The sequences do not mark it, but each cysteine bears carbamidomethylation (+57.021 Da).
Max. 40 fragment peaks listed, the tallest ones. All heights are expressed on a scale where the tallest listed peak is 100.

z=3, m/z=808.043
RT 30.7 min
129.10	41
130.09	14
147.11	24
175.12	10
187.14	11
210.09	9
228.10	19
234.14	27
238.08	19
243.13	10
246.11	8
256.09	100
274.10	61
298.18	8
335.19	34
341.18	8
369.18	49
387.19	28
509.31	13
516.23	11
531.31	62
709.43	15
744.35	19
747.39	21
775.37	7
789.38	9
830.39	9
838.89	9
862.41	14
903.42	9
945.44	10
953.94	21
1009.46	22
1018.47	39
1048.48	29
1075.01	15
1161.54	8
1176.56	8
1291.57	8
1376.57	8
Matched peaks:
  147.11 y1 +K
  234.14 y2 +S
  335.19 y3 +T
  531.31 y5 +PV
  747.39 y7 +SE
  862.41 y8 +D
  1048.48 y10 +GE
  1176.56 y11 +K
  838.89 y15++
  903.42 y16++ +E
  953.94 y17++ +T
  1018.47 y18++ +E
  1075.01 y19++ +I
  274.10 b3 +(fo)-GST
  387.19 b4 +I
  516.23 b5 +E
  129.10 y1-H2O
  130.09 y1-NH3
  830.39 y15-NH3++
  945.44 y17-NH3++
  1009.46 y18-H2O++
  256.09 b3-H2O
  369.18 b4-H2O
  246.11 a3
  243.13 int(IE)
  298.18 int(PVT)
Ranked matches:
#1 (fo)-GSTIETEQKEDKGEDSEPVTSK | 0.90
Modified residues: formylation on the N-terminus; Taxon: Homo sapiens; Stretches of unproven order: G1-T3, Q8-D11, G13-E14, S16-E17, P18-V19

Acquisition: Sample source (organism): Homo sapiens. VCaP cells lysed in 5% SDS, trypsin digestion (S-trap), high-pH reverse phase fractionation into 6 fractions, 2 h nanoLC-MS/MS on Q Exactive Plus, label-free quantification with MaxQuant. Sample details: strain: VCaP; material: prostate cancer cell line. The protease used was trypsin. The fragmentation method was HCD, and the measurements were made on Q Exactive Plus.